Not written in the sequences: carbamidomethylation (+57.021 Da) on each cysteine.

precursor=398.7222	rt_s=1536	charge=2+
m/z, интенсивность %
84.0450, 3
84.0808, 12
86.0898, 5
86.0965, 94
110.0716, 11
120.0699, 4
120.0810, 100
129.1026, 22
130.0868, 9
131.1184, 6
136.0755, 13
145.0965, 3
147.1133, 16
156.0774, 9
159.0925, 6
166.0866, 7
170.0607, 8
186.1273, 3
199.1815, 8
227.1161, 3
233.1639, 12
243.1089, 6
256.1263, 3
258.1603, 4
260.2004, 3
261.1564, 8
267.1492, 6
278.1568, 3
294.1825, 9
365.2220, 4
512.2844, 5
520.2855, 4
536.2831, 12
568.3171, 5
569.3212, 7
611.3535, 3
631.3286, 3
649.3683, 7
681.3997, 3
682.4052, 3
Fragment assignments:
m/z 147.1133: y1 +K
m/z 294.1825: y2 +F
m/z 365.2220: y3 +A
m/z 536.2831: y5 +GN
m/z 649.3683: y6 +L
m/z 261.1564: b2 +FL
m/z 129.1026: y1-H2O
m/z 130.0868: y1-NH3
m/z 233.1639: a2
m/z 243.1089: internal-GNA
m/z 84.0808: immonium K-NH3
m/z 86.0965: immonium L/I
m/z 120.0810: immonium F
Best candidate: FLGNAFK
Conf.: very likely, 95%
Modifications: none
Calculated monoisotopic mass: 795.4279 Da
Precursor error: +2.4 ppm
Bond coverage: 5 of 6
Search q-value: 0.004
Order taken from the database: G3-N4

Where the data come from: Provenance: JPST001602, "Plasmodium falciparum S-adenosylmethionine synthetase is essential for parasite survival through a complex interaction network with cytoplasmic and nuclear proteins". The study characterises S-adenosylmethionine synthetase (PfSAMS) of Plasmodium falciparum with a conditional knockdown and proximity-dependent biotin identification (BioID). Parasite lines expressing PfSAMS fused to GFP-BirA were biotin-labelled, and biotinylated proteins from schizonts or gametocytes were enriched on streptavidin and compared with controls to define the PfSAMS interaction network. Experimental condition: organism: Plasmodium falciparum; strain: NF54; extract: streptavidin pull-down of biotinylated proteins; method: nanoLC-MS/MS Orbitrap Exploris 480 DDA positive mode. The protease here was trypsin. Fragmented using HCD.